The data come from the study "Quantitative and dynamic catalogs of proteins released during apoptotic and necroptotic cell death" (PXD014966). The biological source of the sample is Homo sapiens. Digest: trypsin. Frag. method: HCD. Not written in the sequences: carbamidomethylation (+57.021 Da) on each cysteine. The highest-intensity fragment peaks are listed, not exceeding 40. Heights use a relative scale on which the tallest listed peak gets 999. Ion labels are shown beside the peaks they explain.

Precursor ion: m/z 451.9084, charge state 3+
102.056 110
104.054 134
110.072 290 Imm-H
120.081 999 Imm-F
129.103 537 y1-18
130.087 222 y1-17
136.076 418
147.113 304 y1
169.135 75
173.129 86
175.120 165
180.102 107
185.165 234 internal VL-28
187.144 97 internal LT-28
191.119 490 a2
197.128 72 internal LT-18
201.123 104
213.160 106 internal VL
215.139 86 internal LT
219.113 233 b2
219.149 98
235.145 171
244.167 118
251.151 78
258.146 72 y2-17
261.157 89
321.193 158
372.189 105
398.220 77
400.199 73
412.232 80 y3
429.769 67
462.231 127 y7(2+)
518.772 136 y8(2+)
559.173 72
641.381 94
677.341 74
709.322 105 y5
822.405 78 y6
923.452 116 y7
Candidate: AFVLTLCHHQK
Match confidence: confident, 99%
Alternative assignments: nothing close
Mods: only the fixed ones
Formula: C61H96N18O15S
Intensity explained: 64%
Protein match: Growth factor receptor-bound protein 10 (GRB10, Q13322)
Stretches of unproven order: A1-F2, C7-H8, H9-Q10